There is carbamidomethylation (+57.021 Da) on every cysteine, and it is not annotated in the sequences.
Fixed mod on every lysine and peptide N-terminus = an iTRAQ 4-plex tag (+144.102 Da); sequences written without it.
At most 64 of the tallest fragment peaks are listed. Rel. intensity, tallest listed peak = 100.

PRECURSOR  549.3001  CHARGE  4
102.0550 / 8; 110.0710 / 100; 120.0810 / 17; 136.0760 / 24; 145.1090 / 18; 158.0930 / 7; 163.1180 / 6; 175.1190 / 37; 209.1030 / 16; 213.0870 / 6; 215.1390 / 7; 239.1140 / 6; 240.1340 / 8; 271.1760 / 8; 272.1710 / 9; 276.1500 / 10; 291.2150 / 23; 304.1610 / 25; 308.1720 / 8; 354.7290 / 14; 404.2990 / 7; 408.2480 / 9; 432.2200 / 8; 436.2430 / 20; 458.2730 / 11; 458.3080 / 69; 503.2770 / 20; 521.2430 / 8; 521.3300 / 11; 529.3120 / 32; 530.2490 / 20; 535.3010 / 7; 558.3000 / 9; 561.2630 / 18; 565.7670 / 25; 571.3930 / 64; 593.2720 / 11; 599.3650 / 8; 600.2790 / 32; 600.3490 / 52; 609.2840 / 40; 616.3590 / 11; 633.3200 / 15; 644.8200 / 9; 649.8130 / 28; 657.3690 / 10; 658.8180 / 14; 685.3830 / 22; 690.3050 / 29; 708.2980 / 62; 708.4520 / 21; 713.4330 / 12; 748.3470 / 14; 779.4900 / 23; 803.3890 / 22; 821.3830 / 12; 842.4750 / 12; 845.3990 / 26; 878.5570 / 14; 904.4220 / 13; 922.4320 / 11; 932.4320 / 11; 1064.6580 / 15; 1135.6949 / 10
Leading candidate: MTSEDITHASVVAHLGLLR
Posterior probability: 99%
Mods: only the fixed ones
Backbone bonds with an ion: 14 of 18
Interpreted peaks:
102.0550 / 8 (imm(E)); 110.0710 / 100 (imm(H)); 120.0810 / 17 (none); 136.0760 / 24 (none); 145.1090 / 18 (cleaved tag); 158.0930 / 7 (y1-NH3+); 163.1180 / 6 (none); 175.1190 / 37 (y1+); 209.1030 / 16 (int(HA)); 213.0870 / 6 (none); 215.1390 / 7 (int(IT)); 239.1140 / 6 (int(TH)); 240.1340 / 8 (none); 271.1760 / 8 (y2-NH3+); 272.1710 / 9 (none); 276.1500 / 10 (b1+); 291.2150 / 23 (none); 304.1610 / 25 (none); 308.1720 / 8 (int(VAH)); 354.7290 / 14 (y6++); 404.2990 / 7 (none); 408.2480 / 9 (none); 432.2200 / 8 (none); 436.2430 / 20 (none); 458.2730 / 11 (none); 458.3080 / 69 (y4+); 503.2770 / 20 (none); 521.2430 / 8 (b8-H2O++); 521.3300 / 11 (none); 529.3120 / 32 (none); 530.2490 / 20 (b8++); 535.3010 / 7 (none); 558.3000 / 9 (none); 561.2630 / 18 (none); 565.7670 / 25 (b9++); 571.3930 / 64 (y5+); 593.2720 / 11 (b4+); 599.3650 / 8 (none); 600.2790 / 32 (b10-H2O++); 600.3490 / 52 (none); 609.2840 / 40 (b10++); 616.3590 / 11 (none); 633.3200 / 15 (none); 644.8200 / 9 (none); 649.8130 / 28 (b11-H2O++); 657.3690 / 10 (none); 658.8180 / 14 (b11++); 685.3830 / 22 (none); 690.3050 / 29 (none); 708.2980 / 62 (b5+); 708.4520 / 21 (y6+); 713.4330 / 12 (none); 748.3470 / 14 (none); 779.4900 / 23 (y7+); 803.3890 / 22 (b14-H2O++); 821.3830 / 12 (b6+); 842.4750 / 12 (none); 845.3990 / 26 (none); 878.5570 / 14 (y8+); 904.4220 / 13 (b7-H2O+); 922.4320 / 11 (b7+); 932.4320 / 11 (none); 1064.6580 / 15 (y10+); 1135.6949 / 10 (y11+)

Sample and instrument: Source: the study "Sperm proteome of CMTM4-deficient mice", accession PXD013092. This one is from Mus musculus. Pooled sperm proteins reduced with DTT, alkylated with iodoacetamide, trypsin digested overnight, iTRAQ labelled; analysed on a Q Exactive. Recorded for this sample: material: sperm; itraq mix: Cmtm4 knockout and wild type. Protease for the digest: trypsin. Instrument for these spectra: Q Exactive.